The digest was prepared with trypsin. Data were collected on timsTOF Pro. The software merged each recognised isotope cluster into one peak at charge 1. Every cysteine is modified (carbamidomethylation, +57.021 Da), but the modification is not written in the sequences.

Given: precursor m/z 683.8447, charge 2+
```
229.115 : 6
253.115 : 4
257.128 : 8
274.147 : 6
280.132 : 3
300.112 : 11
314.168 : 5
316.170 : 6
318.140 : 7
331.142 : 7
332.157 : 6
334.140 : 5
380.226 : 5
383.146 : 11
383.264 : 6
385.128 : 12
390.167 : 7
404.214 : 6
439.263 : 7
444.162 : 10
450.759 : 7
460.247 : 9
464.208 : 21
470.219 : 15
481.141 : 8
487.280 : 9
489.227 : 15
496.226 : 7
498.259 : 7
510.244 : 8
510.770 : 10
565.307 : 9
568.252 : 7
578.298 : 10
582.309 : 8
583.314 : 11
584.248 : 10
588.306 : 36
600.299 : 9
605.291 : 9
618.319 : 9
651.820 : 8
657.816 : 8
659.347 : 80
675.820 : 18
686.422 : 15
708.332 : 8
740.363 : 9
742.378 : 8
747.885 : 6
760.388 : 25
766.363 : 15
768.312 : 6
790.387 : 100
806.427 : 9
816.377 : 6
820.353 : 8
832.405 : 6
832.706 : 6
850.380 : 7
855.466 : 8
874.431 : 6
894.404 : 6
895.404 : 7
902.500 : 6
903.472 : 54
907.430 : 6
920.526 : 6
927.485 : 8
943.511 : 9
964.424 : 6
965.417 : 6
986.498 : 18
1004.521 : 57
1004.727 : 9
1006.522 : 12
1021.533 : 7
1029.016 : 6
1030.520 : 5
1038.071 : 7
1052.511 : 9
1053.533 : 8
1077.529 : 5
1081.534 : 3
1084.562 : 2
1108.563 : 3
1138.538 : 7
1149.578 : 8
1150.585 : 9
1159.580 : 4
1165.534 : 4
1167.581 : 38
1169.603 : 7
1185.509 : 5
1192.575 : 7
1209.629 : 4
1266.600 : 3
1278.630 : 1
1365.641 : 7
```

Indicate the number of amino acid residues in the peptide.
12 residues in total.

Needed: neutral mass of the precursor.
First m/z − 1.00728, then × 2: 1365.675 Da.

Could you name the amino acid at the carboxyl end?
Arginine [R].

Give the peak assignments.
internal-LMA 316.170; internal-MAQ 331.142; y4 460.247; b4 464.208; y5 588.306; y6 659.347; b6 708.332; y7 790.387; y8 903.472; b8 907.430; y9-H2O 986.498; y9 1004.521; b10 1077.529; y10-H2O 1149.578; y10-H2O+i 1150.585; y10 1167.581; b11 1192.575; y11-NH3 1278.630

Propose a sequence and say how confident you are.
AQYTLMAQAVDR
Estimated probability: 0.99

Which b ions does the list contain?
b4, b6, b8, b10 and b11.